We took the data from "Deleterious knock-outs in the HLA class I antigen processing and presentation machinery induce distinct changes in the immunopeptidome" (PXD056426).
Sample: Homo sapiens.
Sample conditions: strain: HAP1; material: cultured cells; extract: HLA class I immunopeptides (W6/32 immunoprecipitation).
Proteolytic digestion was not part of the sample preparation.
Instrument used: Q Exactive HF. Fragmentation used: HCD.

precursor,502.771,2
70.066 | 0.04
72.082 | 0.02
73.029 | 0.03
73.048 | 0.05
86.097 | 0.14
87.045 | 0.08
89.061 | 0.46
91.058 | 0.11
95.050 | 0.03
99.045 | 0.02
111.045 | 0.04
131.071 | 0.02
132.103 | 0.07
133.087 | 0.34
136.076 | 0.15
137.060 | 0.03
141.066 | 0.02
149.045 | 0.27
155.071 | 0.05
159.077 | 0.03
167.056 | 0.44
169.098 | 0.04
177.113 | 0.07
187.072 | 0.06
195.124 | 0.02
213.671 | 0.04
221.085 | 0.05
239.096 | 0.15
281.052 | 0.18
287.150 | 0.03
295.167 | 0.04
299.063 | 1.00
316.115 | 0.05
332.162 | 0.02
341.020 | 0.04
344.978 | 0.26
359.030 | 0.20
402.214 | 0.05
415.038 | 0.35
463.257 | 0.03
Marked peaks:
136.08 → immonium Y
86.10 → immonium L/I
132.10 → y1
187.07 → b2
316.12 → b3
295.17 → y2
70.07 → immonium P
159.08 → a2
463.26 → y4
Top candidate: GEEILPAYL (90%)
Monoisotopic mass: 1003.5226 Da
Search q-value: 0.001
From protein: Ral GTPase-activating protein subunit beta (RALGAPB, Q86X10)
Species: Homo sapiens